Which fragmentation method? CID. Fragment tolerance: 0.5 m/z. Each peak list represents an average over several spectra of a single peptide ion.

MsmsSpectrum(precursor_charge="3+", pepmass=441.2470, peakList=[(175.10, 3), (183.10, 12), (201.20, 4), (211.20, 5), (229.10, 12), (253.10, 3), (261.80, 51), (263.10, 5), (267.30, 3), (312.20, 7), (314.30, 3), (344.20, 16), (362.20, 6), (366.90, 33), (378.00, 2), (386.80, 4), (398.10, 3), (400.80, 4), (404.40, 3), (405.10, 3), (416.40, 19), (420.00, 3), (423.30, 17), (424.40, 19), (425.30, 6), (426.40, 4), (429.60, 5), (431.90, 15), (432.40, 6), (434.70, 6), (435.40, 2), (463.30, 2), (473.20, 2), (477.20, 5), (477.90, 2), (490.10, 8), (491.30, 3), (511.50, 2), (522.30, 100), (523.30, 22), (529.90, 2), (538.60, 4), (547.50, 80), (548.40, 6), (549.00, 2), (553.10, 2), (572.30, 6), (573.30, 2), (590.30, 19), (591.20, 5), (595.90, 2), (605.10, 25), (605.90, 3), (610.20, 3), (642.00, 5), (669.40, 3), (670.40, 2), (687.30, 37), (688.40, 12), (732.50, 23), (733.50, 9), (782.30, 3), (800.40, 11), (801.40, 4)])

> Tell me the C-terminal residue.
Arginine, symbol R.

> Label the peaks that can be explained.
y1: 175.10
a2: 201.20
b2: 229.10
y4^2: 261.80
y2: 312.20
b3: 344.20
y6^2: 366.90
y7^2: 416.40
b4-H2O: 473.20
y8^2: 490.10
y4: 522.30
y4+i: 523.30
y9^2: 547.50
b5-H2O: 572.30
b5-H2O+i: 573.30
b5: 590.30
b5+i: 591.20
y10^2: 605.10
b6: 687.30
b6+i: 688.40
y6: 732.50
y6+i: 733.50
b7: 800.40
b7+i: 801.40

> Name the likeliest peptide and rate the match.
LDDFVPIPIHR
P(correct): 99%

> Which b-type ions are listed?
b2, b3, b5, b6 and b7.

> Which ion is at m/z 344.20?
Ion b3 is the peak at m/z 344.20: the first 3 residues (LDD), charge 1+.